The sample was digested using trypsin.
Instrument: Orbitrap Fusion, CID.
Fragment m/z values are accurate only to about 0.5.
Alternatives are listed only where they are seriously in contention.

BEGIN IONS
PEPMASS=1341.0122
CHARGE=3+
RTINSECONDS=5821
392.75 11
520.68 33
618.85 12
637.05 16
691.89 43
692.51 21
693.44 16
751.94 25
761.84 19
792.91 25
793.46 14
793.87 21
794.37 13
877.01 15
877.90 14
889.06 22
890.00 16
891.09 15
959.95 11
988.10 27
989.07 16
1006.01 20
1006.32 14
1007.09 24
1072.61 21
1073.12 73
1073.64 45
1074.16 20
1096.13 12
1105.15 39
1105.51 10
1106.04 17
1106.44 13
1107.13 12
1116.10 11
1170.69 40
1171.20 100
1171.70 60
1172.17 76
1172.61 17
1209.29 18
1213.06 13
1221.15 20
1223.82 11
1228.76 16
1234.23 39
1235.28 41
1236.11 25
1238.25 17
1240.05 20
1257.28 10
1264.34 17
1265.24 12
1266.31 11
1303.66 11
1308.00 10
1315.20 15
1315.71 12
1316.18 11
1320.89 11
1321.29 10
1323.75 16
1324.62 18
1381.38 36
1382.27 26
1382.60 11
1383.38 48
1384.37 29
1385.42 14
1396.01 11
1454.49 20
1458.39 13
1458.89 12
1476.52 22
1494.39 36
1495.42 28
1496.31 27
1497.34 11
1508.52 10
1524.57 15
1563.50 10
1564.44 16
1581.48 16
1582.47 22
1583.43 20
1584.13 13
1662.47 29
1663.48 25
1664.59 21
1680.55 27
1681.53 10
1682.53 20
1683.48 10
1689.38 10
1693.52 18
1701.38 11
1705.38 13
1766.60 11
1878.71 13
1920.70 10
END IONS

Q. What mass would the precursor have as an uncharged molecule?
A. It is 4020.015 Da, since (m/z − 1.00728) × 3 gives that value.

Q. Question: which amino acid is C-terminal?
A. Lysine, written K.

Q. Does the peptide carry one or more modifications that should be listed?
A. Yes, it carries a TMT 6/10/11-plex tag on the N-terminus and a TMT 6/10/11-plex tag on K31.

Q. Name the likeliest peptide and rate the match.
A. [+229.1629]-IFEEEEVEFISVPVPEFADSDPANIVHDFNK[+229.1629]
Est. probability: 99%

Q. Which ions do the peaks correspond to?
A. y3 = 637.05, y4 = 751.94, b5 = 877.01, y5 = 889.06, y15 2+ = 959.95, b6-H2O or y6 = 988.10, y17 2+ = 1073.12, b7 = 1105.15, y19 2+ = 1171.20, b19-H2O 2+ = 1209.29, b8 = 1234.23, y21 2+ = 1264.34, y22 2+ = 1320.89, b9 = 1381.38, b9 isotope = 1382.27, y10 = 1383.38, y10 isotope = 1384.37, y24 2+ = 1458.39, b10 = 1494.39, b10 isotope = 1495.42, b11-H2O or y26-H2O 2+ = 1563.50, b11 = 1581.48, b12-H2O = 1662.47, b12-H2O isotope = 1663.48, b12 = 1680.55, b12 isotope = 1681.53, y13-H2O = 1682.53, y29 2+ or b29 2+ = 1766.60